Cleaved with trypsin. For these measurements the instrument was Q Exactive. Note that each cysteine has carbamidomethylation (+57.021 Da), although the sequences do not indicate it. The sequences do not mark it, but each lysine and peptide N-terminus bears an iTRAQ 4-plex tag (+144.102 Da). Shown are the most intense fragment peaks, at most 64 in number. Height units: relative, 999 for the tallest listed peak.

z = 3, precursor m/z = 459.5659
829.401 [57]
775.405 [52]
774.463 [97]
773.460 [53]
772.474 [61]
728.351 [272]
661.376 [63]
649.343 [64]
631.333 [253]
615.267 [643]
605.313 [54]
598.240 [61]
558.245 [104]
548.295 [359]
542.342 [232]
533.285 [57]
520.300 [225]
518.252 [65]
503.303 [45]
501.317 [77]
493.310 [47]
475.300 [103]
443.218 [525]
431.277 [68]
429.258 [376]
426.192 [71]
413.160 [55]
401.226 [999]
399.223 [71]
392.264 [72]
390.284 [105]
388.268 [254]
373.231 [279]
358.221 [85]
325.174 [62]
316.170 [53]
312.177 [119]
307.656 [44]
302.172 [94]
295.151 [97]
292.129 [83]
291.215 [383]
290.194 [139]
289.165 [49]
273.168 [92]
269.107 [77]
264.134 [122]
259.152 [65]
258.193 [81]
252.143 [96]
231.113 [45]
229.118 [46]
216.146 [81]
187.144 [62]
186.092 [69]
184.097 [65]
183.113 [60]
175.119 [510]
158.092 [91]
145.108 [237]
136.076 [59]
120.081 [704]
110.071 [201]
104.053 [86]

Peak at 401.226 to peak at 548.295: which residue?
Delta = 147.069; match: phenylalanine (F) (residue mass 147.068).

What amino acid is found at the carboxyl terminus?
R, that is, arginine.

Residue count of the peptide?
Its length is 11 residues.

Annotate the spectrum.
- 175.119: y1 +R
- 312.177: y2 +H
- 443.218: y3 +M
- 558.245: y4 +N(+0.98)
- 615.267: y5 +G
- 728.351: y6 +L
- 829.401: y7 +T
- 216.146: b1 +A
- 273.168: b2 +G
- 401.226: b3 +Q
- 548.295: b4 +F
- 649.343: b5 +T
- 158.092: y1-17
- 295.151: y2-17
- 426.192: y3-17
- 598.240: y5-17
- 631.333: b5-18
- 373.231: a3
- 520.300: a4
- 269.107: internal MH
- 104.053: immonium M
- 110.071: immonium H
- 120.081: immonium F
- 145.108: intact tag

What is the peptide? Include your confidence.
AGQFTLGN(+0.98)MHR
Posterior probability: 99%
Close rivals: none found

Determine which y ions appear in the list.
y1, y2, y3, y4, y5, y6 and y7.

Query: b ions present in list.
b1, b2, b3, b4 and b5.

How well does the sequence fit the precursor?
Compared with the calculated m/z (459.5669), the error amounts to -2.2 ppm.

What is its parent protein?
Neutrophil gelatinase-associated lipocalin (Lcn2, P11672), residues 111 to 121 (other genes whose proteins hold it: 1).